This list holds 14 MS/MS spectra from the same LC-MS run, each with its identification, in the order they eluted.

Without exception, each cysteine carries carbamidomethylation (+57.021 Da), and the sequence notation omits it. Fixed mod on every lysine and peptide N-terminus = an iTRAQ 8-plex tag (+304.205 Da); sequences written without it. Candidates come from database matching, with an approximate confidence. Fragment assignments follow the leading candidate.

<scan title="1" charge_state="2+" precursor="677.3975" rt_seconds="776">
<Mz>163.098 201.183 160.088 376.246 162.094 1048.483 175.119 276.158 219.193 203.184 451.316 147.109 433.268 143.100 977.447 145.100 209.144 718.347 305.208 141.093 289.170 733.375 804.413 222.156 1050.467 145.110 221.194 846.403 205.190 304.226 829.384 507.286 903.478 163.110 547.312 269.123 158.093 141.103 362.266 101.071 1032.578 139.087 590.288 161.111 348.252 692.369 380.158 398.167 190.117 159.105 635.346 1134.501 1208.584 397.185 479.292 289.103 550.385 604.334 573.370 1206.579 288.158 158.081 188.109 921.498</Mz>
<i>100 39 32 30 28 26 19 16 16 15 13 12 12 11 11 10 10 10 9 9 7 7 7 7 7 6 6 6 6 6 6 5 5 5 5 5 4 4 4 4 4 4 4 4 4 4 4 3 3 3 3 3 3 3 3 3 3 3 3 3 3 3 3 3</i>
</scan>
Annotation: y1 at 451.316, y2 at 550.385, b1 at 433.268, b2 at 547.312, b3 at 604.334, b4 at 733.375, b5 at 804.413, b6 at 903.478, Imm-Q at 101.071
ID: QNGEAVK
Confidence: 90%
PTMs: only the fixed ones
Bonds covered: 6 of 6

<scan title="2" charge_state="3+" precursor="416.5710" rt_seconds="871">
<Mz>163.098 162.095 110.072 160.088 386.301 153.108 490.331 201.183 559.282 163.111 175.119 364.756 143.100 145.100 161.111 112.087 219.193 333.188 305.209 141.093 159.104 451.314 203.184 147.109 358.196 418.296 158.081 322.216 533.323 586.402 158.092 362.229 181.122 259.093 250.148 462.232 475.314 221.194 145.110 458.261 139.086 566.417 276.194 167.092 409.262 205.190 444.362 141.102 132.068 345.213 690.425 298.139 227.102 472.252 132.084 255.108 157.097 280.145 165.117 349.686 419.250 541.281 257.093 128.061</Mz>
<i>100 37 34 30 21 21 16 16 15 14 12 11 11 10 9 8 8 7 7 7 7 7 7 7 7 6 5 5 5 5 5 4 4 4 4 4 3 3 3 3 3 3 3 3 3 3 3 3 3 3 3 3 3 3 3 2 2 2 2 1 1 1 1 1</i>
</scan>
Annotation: y1 at 175.119, y3 at 333.188, y4 at 462.232, y5 at 559.282, y5(2+) at 280.145, y6(2+) at 358.196, b1 at 418.296, b2 at 533.323, b3(2+) at 345.213, b5(2+) at 458.261, y1-NH3 at 158.092, y6-NH3(2+) at 349.686, Imm-R-NH3 at 112.087
ID: IDRPEASR
Confidence: 90%
PTMs: only the fixed ones
Bonds covered: 6 of 7

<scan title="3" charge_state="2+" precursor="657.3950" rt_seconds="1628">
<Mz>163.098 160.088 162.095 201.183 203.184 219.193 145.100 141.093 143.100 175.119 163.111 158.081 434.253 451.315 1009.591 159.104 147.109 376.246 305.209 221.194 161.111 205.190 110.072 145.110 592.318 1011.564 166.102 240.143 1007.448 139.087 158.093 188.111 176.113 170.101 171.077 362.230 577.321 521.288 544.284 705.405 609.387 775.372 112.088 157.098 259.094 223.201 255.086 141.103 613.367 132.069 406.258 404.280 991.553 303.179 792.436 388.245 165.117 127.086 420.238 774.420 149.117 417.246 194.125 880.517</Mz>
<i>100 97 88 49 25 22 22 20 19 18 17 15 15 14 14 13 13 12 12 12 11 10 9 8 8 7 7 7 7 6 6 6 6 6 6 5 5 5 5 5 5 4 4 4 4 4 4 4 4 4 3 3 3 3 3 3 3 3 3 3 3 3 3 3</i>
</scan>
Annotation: y1 at 451.315, y3 at 609.387, b1 at 434.253, b2 at 521.288, b3 at 592.318, b4 at 705.405, b5 at 792.436, y5-H2O(2+) at 388.245, b5-H2O at 774.420, a1 at 406.258, cleaved tag at 305.209
ID: ESALSAK
Confidence: 90%
PTMs: only the fixed ones
Bonds covered: 6 of 6

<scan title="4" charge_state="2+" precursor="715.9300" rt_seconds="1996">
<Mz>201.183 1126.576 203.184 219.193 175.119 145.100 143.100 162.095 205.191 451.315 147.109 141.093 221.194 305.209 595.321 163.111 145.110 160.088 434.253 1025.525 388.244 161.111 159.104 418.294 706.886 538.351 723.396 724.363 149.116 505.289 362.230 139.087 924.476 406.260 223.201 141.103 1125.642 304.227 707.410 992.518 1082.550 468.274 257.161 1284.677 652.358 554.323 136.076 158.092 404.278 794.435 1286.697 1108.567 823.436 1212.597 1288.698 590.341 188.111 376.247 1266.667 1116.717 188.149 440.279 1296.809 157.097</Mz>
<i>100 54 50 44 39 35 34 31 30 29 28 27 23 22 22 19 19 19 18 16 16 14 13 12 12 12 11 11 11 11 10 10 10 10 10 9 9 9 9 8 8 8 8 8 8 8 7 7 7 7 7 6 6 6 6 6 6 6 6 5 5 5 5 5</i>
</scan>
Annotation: y1 at 451.315, y2 at 538.351, b1 at 434.253, b2 at 505.289, b3 at 652.358, b4 at 723.396, b5 at 794.435, a1 at 406.260, precursor-NH3(2+) at 707.410, cleaved tag at 305.209
ID: EAFAAVSK
Confidence: 90%
PTMs: only the fixed ones
Bonds covered: 7 of 7
Further peaks fit a co-eluting peptide: TTTVESSFVR (2+, m/z 715.89): y1 at 175.119, y5 at 595.321, y6 at 724.363, y8 at 924.476, y9 at 1025.525

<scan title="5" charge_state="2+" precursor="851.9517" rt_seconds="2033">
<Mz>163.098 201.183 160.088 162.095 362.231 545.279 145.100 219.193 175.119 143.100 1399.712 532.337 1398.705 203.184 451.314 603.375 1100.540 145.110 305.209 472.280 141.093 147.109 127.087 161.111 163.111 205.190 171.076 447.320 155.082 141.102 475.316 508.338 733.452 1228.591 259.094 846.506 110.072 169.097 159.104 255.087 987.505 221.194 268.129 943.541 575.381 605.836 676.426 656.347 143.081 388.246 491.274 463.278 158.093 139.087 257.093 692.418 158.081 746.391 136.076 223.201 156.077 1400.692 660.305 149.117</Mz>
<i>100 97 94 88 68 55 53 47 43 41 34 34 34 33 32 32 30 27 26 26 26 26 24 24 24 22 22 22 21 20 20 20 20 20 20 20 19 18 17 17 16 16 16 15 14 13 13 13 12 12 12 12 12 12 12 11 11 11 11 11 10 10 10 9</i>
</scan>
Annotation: y1 at 175.119, y4 at 545.279, y5 at 660.305, y9 at 1100.540, y11 at 1228.591, b1 at 362.231, b2 at 475.316, b3 at 532.337, b4 at 603.375, y1-NH3 at 158.093, a2 at 447.320, a4 at 575.381
ID: GLGAPLTEDQQNR
Confidence: 99%
PTMs: only the fixed ones
Bonds covered: 7 of 12

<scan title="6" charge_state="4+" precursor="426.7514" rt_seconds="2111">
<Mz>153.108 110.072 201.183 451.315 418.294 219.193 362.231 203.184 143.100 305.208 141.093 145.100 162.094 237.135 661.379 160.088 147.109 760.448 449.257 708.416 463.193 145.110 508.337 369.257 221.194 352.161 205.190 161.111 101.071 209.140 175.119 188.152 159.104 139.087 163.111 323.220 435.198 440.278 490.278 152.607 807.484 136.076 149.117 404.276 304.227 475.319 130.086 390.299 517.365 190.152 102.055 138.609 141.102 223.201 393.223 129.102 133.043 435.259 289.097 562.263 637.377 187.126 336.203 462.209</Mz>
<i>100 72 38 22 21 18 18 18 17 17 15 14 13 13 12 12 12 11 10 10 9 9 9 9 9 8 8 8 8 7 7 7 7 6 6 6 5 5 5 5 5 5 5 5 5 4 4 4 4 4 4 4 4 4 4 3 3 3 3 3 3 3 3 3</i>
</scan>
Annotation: y1 at 451.315, y2 at 508.337, y3 at 637.377, y4 at 708.416, y5 at 807.484, b1 at 418.294, b3 at 661.379, b4 at 760.448, b5(2+) at 449.257, b6-NH3(2+) at 490.278, a1 at 390.299, internal-VHV at 336.203, internal-DVH at 352.161, Imm-Q at 101.071, Imm-E at 102.055, Imm-H at 110.072, cleaved tag at 305.208
ID: LQDVHVAEGK
Confidence: 99%
PTMs: only the fixed ones
Bonds covered: 8 of 9

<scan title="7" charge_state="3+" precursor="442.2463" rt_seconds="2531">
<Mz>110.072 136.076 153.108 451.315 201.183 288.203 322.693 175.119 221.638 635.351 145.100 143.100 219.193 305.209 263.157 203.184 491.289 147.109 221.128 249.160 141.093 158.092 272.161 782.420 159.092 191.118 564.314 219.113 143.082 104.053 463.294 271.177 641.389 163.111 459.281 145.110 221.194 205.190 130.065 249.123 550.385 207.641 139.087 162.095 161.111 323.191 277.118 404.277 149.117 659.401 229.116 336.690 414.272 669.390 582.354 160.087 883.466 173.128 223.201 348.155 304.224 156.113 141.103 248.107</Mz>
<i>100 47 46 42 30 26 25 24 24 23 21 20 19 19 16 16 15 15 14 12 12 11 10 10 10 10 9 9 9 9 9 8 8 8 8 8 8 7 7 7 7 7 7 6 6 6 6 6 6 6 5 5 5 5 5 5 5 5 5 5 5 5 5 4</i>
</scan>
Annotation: y1 at 175.119, y2 at 288.203, y4 at 564.314, y5 at 635.351, y6 at 782.420, y7 at 883.466, b1(2+) at 221.638, b2(2+) at 272.161, y1-NH3 at 158.092, y2-NH3 at 271.177, b2-H2O(2+) at 263.157, b3-H2O(2+) at 336.690, a1 at 414.272, internal-AFE at 348.155, Imm-H at 110.072
ID: HTFAFELR
Confidence: 99%
PTMs: only the fixed ones
Bonds covered: 6 of 7

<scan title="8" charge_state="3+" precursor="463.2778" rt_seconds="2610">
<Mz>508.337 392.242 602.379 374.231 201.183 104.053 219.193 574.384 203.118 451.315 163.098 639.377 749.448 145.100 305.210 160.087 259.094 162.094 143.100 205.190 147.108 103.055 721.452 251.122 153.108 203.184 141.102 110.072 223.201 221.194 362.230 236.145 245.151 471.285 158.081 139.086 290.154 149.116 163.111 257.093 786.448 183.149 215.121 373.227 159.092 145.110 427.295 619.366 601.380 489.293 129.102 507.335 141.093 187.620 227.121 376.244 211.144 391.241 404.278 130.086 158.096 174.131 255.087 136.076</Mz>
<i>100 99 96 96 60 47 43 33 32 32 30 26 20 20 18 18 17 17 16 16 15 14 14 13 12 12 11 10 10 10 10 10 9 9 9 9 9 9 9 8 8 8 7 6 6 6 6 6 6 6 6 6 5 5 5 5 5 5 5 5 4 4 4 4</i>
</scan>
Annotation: y1 at 451.315, y2 at 508.337, y3 at 639.377, y4 at 786.448, b1 at 392.242, b2 at 489.293, b3 at 602.379, b4 at 749.448, b2-H2O at 471.285, a3 at 574.384, a4 at 721.452, internal-PL-CO at 183.149, internal-PL at 211.144, Imm-M at 104.053, cleaved tag at 305.210
ID: SPLFMGK
Confidence: 99%
PTMs: only the fixed ones
Bonds covered: 6 of 6

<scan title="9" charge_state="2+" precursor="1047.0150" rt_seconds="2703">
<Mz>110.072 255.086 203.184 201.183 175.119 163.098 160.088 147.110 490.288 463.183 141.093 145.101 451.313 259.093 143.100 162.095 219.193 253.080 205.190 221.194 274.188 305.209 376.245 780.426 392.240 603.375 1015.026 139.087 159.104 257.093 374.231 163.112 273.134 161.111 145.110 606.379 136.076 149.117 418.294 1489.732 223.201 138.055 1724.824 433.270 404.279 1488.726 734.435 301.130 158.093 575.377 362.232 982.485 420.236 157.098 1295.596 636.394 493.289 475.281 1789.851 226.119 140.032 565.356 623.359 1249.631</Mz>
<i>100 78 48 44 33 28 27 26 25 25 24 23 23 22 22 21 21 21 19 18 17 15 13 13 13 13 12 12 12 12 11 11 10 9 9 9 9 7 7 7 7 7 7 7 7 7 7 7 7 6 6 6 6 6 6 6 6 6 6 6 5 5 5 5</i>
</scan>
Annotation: y1 at 175.119, y2 at 274.188, y6 at 780.426, y8 at 982.485, b2 at 493.289, b3 at 606.379, b4 at 734.435, y1-NH3 at 158.093, b2-H2O at 475.281, b9-CH4SO at 1249.631, precursor-CH4SO(2+) at 1015.026, Imm-Y at 136.076
ID: STLQTM[+15.9949]ESDIYTEVR
Confidence: 90%
PTMs: oxidation on M6
Bonds covered: 7 of 14

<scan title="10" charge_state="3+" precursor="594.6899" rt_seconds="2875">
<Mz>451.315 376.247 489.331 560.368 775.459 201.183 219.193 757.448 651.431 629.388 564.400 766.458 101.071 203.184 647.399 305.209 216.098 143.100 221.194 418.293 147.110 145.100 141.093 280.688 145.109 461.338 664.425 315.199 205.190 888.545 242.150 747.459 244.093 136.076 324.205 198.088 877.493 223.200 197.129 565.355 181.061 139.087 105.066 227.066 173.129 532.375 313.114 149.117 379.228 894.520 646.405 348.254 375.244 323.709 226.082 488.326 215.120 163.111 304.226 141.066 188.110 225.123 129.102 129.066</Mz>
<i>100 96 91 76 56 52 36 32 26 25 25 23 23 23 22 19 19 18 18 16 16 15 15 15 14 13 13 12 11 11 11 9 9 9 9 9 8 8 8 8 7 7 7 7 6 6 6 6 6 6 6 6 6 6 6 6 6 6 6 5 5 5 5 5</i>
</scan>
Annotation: y1 at 451.315, y2 at 564.400, y3 at 651.431, y4 at 766.458, y5 at 894.520, b1 at 376.247, b2 at 489.331, b3 at 560.368, b4 at 647.399, b5 at 775.459, b6 at 888.545, y5-NH3 at 877.493, b4-H2O at 629.388, b5-H2O at 757.448, a1 at 348.254, a2 at 461.338, a3 at 532.375, a5 at 747.459, internal-SQ-H2O at 198.088, internal-SQ at 216.098, internal-QL at 242.150, internal-QD at 244.093, Imm-Q at 101.071, cleaved tag at 305.209
ID: ALASQLQDSLK
Confidence: 99%
PTMs: only the fixed ones
Bonds covered: 10 of 10

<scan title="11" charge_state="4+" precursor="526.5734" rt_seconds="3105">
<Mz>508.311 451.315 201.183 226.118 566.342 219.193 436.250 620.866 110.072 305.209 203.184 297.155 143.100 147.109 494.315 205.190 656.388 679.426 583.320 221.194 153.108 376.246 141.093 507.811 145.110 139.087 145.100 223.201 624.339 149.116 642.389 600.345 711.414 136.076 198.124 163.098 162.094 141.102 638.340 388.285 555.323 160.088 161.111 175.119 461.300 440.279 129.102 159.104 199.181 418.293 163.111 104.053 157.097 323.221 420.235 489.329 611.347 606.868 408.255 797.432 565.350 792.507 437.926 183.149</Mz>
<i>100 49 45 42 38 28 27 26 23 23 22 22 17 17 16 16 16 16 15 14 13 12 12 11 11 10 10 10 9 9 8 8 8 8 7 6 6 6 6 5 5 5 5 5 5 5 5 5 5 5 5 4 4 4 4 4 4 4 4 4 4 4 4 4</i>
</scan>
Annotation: y1 at 451.315, y2 at 566.342, y3 at 679.426, y4 at 792.507, b1 at 436.250, b2 at 583.320, b3(2+) at 508.311, b5(2+) at 620.866, b6(2+) at 656.388, a1 at 408.255, a2 at 555.323, internal-PQA at 297.155, Imm-M at 104.053, cleaved tag at 305.209
ID: MFKPQALLDK
Confidence: 99%
PTMs: only the fixed ones
Bonds covered: 8 of 9

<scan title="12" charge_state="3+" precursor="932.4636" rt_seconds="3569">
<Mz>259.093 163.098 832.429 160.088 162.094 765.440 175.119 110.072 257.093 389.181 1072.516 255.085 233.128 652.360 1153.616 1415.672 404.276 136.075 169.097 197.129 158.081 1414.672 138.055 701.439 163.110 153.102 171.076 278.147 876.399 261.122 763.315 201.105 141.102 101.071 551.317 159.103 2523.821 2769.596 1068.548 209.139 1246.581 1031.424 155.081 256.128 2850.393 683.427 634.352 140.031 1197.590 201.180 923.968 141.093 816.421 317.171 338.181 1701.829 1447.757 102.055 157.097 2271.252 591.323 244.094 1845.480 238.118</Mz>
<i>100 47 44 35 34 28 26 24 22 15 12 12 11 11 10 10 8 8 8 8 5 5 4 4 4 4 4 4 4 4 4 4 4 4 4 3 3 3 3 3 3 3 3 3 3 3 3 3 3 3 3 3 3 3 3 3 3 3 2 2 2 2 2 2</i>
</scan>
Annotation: y1 at 175.119, y4(2+) at 238.118, y7 at 763.315, y8 at 876.399, y10 at 1072.516, y12 at 1246.581, y14 at 1414.672, b1 at 404.276, b2 at 551.317, b3 at 652.360, b4 at 765.440, b7 at 1153.616, b3-H2O at 634.352, internal-PAS at 256.128, internal-PYQ at 389.181, Imm-Q at 101.071, Imm-Y at 136.075
ID: VM[+15.9949]TIPYQPMPASSPVICAGGQDR
Confidence: 99%
PTMs: oxidation on M2
Bonds covered: 12 of 22

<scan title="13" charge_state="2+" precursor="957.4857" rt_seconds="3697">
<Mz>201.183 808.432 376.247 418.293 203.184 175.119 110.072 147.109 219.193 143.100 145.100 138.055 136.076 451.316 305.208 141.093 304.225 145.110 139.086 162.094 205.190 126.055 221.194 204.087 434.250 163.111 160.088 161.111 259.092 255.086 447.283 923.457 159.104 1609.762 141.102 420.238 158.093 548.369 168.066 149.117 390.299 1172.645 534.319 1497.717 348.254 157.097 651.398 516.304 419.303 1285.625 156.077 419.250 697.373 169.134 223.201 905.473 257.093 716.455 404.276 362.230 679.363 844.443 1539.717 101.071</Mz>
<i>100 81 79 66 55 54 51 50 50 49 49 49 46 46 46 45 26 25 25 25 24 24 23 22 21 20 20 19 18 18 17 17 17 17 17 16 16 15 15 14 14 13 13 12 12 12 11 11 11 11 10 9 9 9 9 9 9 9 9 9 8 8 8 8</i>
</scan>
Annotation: y1 at 175.119, y8 at 808.432, y9 at 923.457, b1 at 376.247, b2 at 447.283, b3 at 534.319, b4 at 697.373, b5 at 844.443, y1-NH3 at 158.093, b3-H2O at 516.304, b4-H2O at 679.363, a1 at 348.254, Imm-Y at 136.076
ID: AASYFFDGSGYAVVR
Confidence: 99%
PTMs: only the fixed ones
Bonds covered: 8 of 14

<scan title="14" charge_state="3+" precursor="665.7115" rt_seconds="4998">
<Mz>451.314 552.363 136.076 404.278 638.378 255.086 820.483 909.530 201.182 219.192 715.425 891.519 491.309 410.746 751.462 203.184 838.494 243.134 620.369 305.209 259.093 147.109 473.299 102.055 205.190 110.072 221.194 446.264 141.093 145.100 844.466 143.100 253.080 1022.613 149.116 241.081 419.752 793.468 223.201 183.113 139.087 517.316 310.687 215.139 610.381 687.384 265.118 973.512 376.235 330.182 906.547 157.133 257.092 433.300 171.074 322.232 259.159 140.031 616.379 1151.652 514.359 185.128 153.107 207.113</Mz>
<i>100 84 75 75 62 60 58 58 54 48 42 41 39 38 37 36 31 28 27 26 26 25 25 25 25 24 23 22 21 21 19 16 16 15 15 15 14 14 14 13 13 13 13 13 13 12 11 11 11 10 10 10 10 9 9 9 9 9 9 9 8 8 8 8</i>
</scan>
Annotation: y1 at 451.314, y2 at 552.363, y3 at 715.425, y4 at 844.466, y5 at 973.512, b1 at 404.278, b2 at 491.309, b3 at 638.378, b4 at 751.462, b5 at 838.494, b6 at 909.530, b7 at 1022.613, b8 at 1151.652, b2-H2O at 473.299, b3-H2O at 620.369, b5-H2O at 820.483, b6-H2O at 891.519, a3 at 610.381, internal-AL-CO at 157.133, internal-AL at 185.128, internal-LE-CO at 215.139, internal-EE-H2O at 241.081, internal-LE at 243.134, internal-EE at 259.093, internal-YT at 265.118, Imm-E at 102.055, Imm-Y at 136.076, cleaved tag at 305.209
ID: VSFLSALEEYTK
Confidence: 99%
PTMs: only the fixed ones
Bonds covered: 11 of 11

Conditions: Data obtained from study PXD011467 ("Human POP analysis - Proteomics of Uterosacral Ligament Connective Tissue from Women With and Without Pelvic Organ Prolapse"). Sample from Homo sapiens. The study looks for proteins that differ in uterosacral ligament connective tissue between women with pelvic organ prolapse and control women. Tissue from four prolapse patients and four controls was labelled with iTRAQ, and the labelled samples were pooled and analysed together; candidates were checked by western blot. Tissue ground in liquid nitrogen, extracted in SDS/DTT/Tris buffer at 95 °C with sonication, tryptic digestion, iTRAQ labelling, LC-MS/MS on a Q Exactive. Conditions of this sample: material: uterosacral ligament connective tissue. Digestion was done with trypsin. MS used: Q Exactive.